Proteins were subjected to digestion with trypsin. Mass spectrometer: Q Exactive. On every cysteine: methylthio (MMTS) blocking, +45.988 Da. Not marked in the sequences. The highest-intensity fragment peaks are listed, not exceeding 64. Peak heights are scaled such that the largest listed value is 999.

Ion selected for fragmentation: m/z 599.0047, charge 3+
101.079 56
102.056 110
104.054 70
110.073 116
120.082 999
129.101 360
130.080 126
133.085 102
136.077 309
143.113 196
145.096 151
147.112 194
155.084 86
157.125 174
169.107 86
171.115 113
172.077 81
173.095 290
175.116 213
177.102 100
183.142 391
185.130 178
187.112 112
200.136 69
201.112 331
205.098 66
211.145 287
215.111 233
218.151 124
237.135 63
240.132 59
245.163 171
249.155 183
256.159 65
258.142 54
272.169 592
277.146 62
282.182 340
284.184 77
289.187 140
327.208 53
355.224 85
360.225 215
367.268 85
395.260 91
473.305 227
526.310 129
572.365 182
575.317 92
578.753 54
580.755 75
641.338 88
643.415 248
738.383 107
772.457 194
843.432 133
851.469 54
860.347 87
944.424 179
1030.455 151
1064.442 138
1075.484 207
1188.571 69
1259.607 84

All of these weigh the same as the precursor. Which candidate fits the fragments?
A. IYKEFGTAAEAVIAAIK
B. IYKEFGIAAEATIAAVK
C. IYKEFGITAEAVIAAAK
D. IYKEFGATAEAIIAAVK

The peptide is IYKEFGITAEAVIAAAK (C). b and y ions with a match: 2 for A, 3 for B, 10 for C and 2 for D.

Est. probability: 99%
Fragment assignments: [(102.06, "immonium E"), (120.08, "immonium F"), (129.10, "y1-H2O+"), (136.08, "immonium Y"), (145.10, "y3++"), (147.11, "y1+"), (218.15, "y2+"), (289.19, "y3+"), (360.23, "y4+"), (473.31, "y5+"), (643.42, "y7+"), (738.38, "b6+"), (772.46, "y8+"), (851.47, "b7+")]